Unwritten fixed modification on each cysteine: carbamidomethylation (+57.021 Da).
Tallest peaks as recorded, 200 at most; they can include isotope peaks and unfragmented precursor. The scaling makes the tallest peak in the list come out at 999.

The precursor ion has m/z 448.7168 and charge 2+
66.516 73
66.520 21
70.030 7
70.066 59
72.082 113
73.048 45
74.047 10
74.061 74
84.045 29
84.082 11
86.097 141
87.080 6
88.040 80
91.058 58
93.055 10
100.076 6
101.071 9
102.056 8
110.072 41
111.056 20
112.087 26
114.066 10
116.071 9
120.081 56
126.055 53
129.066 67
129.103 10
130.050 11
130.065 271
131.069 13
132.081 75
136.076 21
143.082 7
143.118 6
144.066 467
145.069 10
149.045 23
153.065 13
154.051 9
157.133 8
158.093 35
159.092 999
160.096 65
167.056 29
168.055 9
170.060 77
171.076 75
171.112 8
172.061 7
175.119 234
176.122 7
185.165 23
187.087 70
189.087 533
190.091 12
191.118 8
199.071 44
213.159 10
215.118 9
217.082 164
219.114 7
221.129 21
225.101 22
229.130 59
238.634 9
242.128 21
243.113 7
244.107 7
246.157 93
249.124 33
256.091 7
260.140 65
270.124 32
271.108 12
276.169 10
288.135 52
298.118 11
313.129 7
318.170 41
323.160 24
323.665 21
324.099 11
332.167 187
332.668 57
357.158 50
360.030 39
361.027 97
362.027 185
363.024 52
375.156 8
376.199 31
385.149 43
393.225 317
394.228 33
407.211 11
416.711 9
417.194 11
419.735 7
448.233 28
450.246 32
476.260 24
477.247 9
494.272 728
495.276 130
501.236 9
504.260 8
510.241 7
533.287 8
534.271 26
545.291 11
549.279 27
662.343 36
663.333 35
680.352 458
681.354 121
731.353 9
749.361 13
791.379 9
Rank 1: DTWTFAR
How sure: 99%
Monoisotopic mass: 895.4188 Da; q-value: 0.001; Source protein: Import inner membrane translocase, subunit Tim44 (Pden_2786, A1B5S6); Residues: 197-203; Taxon: Paracoccus denitrificans; Observed mass: 895.419 Da; Order taken from the database: D1-T2
Peak labels: 74.06 immonium T, 88.04 a1, 112.09 immonium R-NH3, 120.08 immonium F, 158.09 y1-NH3, 159.09 immonium W, 160.10 immonium W iso1, 175.12 y1, 176.12 y1 iso1, 189.09 a2, 190.09 a2 iso1, 191.12 int. FA-CO, 199.07 b2-H2O, 217.08 b2, 219.11 int. FA, 221.13 int. TF-CO, 229.13 y2-NH3, 238.63 y4-H2O^2, 246.16 y2, 249.12 int. TF, 260.14 int. TW-CO, 270.12 int. TW-H2O, 288.14 int. TW, 332.17 y5-NH3^2, 332.67 y5-NH3^2 iso1, 376.20 y3-NH3, 385.15 b3-H2O, 393.23 y3, 394.23 y3 iso1, 476.26 y4-H2O, 477.25 y4-NH3, 494.27 y4, 495.28 y4 iso1, 662.34 y5-H2O, 680.35 y5, 681.35 y5 iso1

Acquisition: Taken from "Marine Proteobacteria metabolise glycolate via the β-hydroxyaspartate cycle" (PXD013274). Taxon: Paracoccus denitrificans PD1222. Conditions of this sample: strain: PD1222; material: cells; time: mid-exponential phase; extract: SDS lysate, tryptic peptides (SP3). The protein sample was treated with trypsin for digestion. The experiment used Q Exactive as its mass spectrometer.